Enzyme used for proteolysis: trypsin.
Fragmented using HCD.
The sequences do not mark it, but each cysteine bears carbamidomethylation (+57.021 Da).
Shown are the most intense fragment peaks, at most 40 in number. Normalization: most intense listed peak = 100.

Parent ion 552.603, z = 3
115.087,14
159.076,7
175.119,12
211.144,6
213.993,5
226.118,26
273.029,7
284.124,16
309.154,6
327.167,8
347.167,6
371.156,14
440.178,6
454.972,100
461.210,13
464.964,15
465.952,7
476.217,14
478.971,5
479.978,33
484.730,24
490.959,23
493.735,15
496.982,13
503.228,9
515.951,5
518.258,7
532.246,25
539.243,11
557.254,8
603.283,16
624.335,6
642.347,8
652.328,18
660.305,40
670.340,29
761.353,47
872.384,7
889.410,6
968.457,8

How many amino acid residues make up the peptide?
Residues: 17.

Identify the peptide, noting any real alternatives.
{"LPADSSVPQTGAANGDR": "99%"}

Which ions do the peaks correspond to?
175.119	y1
347.167	y3
461.210	y4
532.246	y5
603.283	y6
660.305	y7
761.353	y8
889.410	y9
493.735	y10(2+)
211.144	b2
670.340	b7
872.384	y9-NH3
968.457	y10-H2O
484.730	y10-H2O(2+)
652.328	b7-H2O
642.347	a7
159.076	int. TG
226.118	int. PQ
284.124	int. PAD
309.154	int. PQT-H2O
327.167	int. PQT
371.156	int. PADS
557.254	int. PADSSV

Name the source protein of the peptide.
EP300-interacting inhibitor of differentiation 2 (EID2, Q8N6I1), residues 4 to 20.

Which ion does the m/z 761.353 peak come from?
The peak at m/z 761.353 is y8: the last 8 residues (TGAANGDR), charge 1+.